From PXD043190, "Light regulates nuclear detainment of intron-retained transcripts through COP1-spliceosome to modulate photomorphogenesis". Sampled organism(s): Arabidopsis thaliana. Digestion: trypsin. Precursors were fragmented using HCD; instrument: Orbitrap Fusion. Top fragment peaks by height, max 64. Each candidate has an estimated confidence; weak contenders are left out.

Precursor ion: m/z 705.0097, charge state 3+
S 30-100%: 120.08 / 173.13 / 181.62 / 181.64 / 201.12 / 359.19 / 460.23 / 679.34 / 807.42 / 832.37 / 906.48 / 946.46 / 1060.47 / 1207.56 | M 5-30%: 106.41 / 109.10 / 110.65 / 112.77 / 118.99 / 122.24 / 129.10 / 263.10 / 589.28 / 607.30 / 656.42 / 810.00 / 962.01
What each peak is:
* 120.08 = immonium F
* 129.10 = y1-H2O
* 173.13 = a2
* 201.12 = b2
* 263.10 = int FD
* 359.19 = y3
* 460.23 = y4
* 589.28 = y5
* 679.34 = b6
* 807.42 = b7
* 832.37 = y7
* 906.48 = b8
* 1060.47 = y9
* 1207.56 = y10
ID: SLLNHNQVFDLDQETPDK 99%
Modifications: none | Bonds covered: 9 of 17 | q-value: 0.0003 | Precursor neutral mass: 2112.007 Da | Stretches of unproven order: S1-L2, L3-N6, D10-L11, D12-Q13, P16-K18